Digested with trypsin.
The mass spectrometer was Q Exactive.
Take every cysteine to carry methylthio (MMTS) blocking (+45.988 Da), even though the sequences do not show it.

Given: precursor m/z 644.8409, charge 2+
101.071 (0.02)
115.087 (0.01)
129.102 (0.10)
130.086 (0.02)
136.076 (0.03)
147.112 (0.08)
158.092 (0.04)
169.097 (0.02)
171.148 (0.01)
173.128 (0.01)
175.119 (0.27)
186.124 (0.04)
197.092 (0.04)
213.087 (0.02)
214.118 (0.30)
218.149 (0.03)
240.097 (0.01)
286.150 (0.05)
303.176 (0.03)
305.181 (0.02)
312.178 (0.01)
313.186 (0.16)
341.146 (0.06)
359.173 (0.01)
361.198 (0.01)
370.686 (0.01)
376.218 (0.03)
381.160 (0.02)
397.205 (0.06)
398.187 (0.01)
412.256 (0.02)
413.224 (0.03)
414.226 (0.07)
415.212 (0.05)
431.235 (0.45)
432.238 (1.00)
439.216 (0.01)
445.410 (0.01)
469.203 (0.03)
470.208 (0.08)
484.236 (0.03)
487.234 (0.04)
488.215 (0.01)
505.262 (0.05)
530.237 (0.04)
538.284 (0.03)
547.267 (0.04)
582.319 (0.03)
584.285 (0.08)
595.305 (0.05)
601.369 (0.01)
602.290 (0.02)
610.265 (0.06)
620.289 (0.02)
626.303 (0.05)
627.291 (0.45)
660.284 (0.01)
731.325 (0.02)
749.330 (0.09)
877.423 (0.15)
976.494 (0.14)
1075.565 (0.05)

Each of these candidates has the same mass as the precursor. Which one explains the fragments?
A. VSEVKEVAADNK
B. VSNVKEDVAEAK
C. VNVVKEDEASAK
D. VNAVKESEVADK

Answer: C
The counts of b and y ions that match are 3 for A, 3 for B, 16 for C and 6 for D.

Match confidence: almost certain, 99%
Fragment matches: 129.102 is y1-H2O+; 130.086 is y1-NH3+; 147.112 is y1+; 186.124 is a2+; 197.092 is b2-NH3+; 214.118 is b2+; 218.149 is y2+; 305.181 is y3+; 313.186 is b3+; 376.218 is y4+; 412.256 is b4+; 439.216 is y8++; 484.236 is b9-NH3++; 505.262 is y5+; 538.284 is y10++; 595.305 is y11++; 620.289 is y6+; 731.325 is y7-H2O+; 749.330 is y7+; 877.423 is y8+; 976.494 is y9+; 1075.565 is y10+